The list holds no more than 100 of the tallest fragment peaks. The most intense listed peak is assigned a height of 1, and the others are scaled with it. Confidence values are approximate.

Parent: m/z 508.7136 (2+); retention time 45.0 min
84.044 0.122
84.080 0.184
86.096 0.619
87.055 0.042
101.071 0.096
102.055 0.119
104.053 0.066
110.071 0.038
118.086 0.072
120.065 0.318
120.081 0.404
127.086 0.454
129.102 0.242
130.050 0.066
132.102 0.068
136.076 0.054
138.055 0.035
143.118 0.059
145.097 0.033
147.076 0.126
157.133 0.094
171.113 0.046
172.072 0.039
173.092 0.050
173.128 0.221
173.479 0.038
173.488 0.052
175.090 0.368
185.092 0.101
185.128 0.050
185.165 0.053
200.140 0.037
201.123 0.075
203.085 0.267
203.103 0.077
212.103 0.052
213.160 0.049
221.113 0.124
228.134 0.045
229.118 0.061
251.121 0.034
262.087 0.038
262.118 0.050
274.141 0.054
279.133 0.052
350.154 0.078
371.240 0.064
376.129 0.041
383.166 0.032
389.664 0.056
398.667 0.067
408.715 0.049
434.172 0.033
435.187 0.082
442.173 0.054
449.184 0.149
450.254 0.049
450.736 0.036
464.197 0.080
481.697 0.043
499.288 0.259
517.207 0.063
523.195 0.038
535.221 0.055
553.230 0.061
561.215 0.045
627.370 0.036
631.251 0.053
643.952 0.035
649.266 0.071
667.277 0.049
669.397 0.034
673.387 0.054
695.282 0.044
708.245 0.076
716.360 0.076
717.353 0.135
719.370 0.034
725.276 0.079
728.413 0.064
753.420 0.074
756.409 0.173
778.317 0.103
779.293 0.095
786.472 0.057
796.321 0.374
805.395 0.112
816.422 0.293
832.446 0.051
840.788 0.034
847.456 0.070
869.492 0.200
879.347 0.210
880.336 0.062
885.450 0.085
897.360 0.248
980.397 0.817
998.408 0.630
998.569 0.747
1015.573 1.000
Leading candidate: AMFNGGM(ox)ATT
Conf.: 0.99
PTMs: oxidation on M7
Theoretical neutral mass: 1015.4103 Da
Precursor error: +2.3 ppm
Cleavages seen: 6 of 9
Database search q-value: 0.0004
Order not shown by the fragments: A1-M2, G5-M7
Peak assignments:
immonium F 120.081
b8 796.321
a2 175.090
y1 120.065
b2 203.085
b9 897.360
b9-H2O 879.347
y2 221.113
y1-H2O 102.055
b8-NH3 779.293
b4 464.197
b7 725.276
b3 350.154
y2-H2O 203.103
b7-NH3 708.245
y7-H2O 649.266
immonium M 104.053
b9-NH3 880.336
y6 553.230
y6-H2O 535.221
y3-H2O 274.141
y7 667.277
b6-NH3 561.215
immonium N 87.055
internal NGGM(ox) 376.129
internal GGM(ox) 262.087

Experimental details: The biological source of the sample is Homo sapiens. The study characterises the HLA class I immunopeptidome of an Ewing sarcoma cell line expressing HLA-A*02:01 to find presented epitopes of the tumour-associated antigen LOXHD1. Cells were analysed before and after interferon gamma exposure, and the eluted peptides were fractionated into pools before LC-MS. Sample conditions: run type: fraction series; strain: SK-N-MC expressing HLA-A*02:01; material: cells; health: Ewing sarcoma; treatment: untreated; extract: HLA class I peptides (bb7.2 immunoprecipitation); fraction: 6. The peptides were measured without protease digestion. Analysis was carried out on Orbitrap Fusion.